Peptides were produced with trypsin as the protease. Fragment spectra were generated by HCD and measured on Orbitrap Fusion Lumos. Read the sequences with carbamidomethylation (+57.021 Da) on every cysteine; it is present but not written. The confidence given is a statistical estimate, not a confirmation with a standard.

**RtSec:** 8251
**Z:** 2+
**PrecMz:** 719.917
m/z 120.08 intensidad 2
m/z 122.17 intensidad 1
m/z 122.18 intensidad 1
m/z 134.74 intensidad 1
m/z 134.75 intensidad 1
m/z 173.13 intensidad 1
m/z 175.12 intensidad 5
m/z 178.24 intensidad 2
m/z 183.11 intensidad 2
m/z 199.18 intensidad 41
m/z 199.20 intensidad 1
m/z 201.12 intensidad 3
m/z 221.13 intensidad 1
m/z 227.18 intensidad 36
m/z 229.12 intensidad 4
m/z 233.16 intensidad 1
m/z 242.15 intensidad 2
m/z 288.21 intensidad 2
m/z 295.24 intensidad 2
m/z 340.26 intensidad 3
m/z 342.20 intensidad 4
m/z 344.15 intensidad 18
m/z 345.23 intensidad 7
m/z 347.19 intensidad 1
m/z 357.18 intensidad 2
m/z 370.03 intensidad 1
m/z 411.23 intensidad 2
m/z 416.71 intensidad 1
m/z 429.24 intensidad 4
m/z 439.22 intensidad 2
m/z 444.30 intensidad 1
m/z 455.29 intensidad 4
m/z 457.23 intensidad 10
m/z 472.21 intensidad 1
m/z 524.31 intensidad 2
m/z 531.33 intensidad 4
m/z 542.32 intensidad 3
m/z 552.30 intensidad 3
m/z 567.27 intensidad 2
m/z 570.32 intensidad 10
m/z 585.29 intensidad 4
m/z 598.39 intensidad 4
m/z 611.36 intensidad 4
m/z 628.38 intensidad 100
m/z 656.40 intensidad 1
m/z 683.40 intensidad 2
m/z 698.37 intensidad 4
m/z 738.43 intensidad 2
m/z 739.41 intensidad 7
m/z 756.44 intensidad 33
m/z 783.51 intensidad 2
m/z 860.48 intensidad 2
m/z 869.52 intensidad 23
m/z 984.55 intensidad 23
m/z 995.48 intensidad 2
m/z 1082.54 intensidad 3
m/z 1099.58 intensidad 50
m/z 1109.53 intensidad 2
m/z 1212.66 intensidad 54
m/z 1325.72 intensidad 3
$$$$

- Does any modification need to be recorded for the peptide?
  The answer is no.

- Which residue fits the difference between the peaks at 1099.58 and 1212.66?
  Observed difference: 113.08. Matching residue: leucine or isoleucine (L/I). Residue mass: 113.08.

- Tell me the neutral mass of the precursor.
  Neutral mass: 1437.819 Da; formula: (m/z − 1.00728) × 2.

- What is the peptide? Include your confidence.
  LLLDDLQPSVGLR
Conf.: 99%

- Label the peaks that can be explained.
  175.12: y1; 199.18: a2; 201.12: int(LD-28); 227.18: b2; 229.12: int(LD); 242.15: int(LQ); 288.21: y2; 340.26: b3; 342.20: int(LLD); 344.15: int(LDD); 345.23: y3; 357.18: int(DLQ); 444.30: y4; 455.29: b4; 457.23: int(LLDD); 472.21: int(DDLQ); 531.33: y5; 542.32: a5; 552.30: b5-18; 570.32: b5; 611.36: y6-17; 628.38: y6; 683.40: b6; 738.43: y7-18; 739.41: y7-17; 756.44: y7; 869.52: y8; 984.55: y9; 1082.54: y10-17; 1099.58: y10; 1212.66: y11

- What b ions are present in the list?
  b2, b3, b4, b5 and b6.